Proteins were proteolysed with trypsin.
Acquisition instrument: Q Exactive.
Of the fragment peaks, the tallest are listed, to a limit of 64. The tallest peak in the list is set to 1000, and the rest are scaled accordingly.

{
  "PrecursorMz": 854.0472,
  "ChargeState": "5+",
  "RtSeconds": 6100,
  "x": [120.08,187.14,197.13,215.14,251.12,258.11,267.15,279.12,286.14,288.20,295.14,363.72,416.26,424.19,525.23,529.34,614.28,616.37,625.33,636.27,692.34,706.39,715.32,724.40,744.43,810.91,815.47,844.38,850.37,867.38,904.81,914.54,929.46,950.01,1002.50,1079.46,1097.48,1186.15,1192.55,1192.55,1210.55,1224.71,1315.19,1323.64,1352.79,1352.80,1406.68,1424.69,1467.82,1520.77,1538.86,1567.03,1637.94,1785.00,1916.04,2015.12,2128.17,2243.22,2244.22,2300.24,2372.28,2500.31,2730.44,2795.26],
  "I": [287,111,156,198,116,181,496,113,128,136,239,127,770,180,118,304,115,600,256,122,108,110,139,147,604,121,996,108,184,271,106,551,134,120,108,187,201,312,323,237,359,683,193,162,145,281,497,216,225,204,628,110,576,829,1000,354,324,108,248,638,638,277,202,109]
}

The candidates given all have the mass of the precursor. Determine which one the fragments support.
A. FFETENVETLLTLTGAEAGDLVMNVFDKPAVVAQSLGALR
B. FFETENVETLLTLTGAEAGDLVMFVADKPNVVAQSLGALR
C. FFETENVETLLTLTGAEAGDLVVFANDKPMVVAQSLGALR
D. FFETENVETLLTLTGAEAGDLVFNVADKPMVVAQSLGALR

Answer: B, FFETENVETLLTLTGAEAGDLVMFVADKPNVVAQSLGALR.

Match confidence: very strong, 99%
Fragment assignments: 120.08: F immonium, 187.14: internal TL-CO, 197.13: internal TL-H2O, 215.14: internal TL, 251.12: internal MF-CO, 258.11: internal GAE, 267.15: a2, 279.12: internal MF, 286.14: internal GDL, 288.20: y2, 295.14: b2, 363.72: y7-H2O^2, 416.26: y4, 424.19: b3, 525.23: b4, 529.34: y5, 616.37: y6, 636.27: b5-H2O, 744.43: y7, 815.47: y8, 850.37: b7-NH3, 867.38: b7, 914.54: y9, 950.01: y18-NH3^2, 1079.46: b9-H2O, 1097.48: b9, 1186.15: y23^2, 1192.55: b10-H2O, 1210.55: b10, 1224.71: y12, 1323.64: b11, 1352.80: y13, 1406.68: b12-H2O, 1424.69: b12, 1467.82: y14, 1538.86: y15, 1637.94: y16, 1785.00: y17, 1916.04: y18, 2015.12: y19, 2243.22: y21, 2244.22: y21 isotope, 2300.24: y22, 2500.31: y24